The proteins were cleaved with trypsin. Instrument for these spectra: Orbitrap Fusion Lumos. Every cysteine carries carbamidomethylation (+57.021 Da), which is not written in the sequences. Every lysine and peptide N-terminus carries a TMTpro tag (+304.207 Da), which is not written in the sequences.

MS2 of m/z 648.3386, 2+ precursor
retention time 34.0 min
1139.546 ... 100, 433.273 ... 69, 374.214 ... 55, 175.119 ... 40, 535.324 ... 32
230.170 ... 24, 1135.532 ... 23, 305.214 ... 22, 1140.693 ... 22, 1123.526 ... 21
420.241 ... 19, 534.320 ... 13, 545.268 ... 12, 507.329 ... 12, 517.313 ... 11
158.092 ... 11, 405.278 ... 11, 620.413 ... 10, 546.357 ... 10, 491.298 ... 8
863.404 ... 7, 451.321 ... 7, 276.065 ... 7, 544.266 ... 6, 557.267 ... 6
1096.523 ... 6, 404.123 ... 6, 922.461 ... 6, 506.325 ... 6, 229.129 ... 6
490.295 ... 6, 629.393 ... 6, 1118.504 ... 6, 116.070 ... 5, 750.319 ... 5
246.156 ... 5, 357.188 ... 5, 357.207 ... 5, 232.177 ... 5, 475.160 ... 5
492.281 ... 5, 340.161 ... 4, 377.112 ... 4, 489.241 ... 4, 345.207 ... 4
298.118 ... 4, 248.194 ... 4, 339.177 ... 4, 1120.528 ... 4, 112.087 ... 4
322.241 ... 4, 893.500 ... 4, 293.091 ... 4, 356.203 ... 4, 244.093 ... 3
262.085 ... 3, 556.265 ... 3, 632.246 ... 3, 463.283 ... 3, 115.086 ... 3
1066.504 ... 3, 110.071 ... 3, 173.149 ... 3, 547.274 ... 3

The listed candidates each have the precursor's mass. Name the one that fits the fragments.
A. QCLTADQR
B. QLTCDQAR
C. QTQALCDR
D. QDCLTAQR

B
Matching b and y ions: 4 for A, 9 for B, 4 for C and 5 for D.

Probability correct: 0.99
Fragment annotation:
112.087: R-NH3 immonium
158.092: y1-NH3
175.119: y1
229.129: y2-NH3
246.156: y2
305.214: whole tag
356.203: y3-H2O
357.188: y3-NH3
374.214: y3
377.112: internal TCD
404.123: internal CDQ
405.278: a1
433.273: b1
475.160: internal CDQA
489.241: y4
546.357: b2
629.393: b3-H2O
632.246: y5-NH3
750.319: y6
863.404: y7
922.461: b5